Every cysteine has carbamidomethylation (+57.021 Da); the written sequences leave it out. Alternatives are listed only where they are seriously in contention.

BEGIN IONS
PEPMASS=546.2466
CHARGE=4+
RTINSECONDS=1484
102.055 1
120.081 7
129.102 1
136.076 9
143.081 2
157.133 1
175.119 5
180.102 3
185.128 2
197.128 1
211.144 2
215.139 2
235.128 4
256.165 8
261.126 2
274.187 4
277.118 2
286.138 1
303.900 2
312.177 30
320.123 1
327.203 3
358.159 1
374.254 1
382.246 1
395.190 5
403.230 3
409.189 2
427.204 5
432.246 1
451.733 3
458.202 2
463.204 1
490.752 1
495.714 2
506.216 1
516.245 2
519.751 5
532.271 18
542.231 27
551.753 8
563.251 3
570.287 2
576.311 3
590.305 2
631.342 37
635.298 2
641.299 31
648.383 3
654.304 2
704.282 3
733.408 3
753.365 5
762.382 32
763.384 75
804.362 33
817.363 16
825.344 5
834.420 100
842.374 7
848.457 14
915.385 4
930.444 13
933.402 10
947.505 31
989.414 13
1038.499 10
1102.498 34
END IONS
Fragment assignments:
175.12 y1 +R
312.18 y2 +H
427.20 y3 +D
542.23 y4 +D
641.30 y5 +V
804.36 y6 +Y
933.40 y7 +E
261.13 b2 +LM(ox)
654.30 b6
817.36 b7 +Y
409.19 b7++
930.44 b8 +I
1102.50 b10 +GD
551.75 b10++
458.20 y7-H2O++
197.13 b2-CH4SO
590.31 b6-CH4SO
753.37 b7-CH4SO
1038.50 b10-CH4SO
286.14 IGD internal
320.12 GDF internal
102.06 imm(E)
120.08 imm(F)
136.08 imm(Y)
Leading candidate: LM(ox)QAHGYIGDFEYVDDHR, probability 0.99
Mods: oxidation on M2
Calculated mass: 2180.9586 Da
Explained intensity: 38%
Cleavages seen: 12 of 17
Observed mass: 2180.957 Da
Probable second peptide in the scan: AALAMVEEVR (2+), giving b2 143.08, b3 256.17, y2 274.19, b4 327.20, y3 403.23, y4 532.27, y5 631.34, y6 762.38

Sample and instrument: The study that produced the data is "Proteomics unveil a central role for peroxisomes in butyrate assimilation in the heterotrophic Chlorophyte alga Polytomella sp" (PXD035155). The sample was obtained from Polytomella sp. SAG 198.80. Sample conditions: strain: SAG 198.80; material: cells; medium: HAP medium with acetate (1 gC/L); time: exponential growth phase. The digest was prepared with trypsin. Acquisition was done on Q Exactive HF.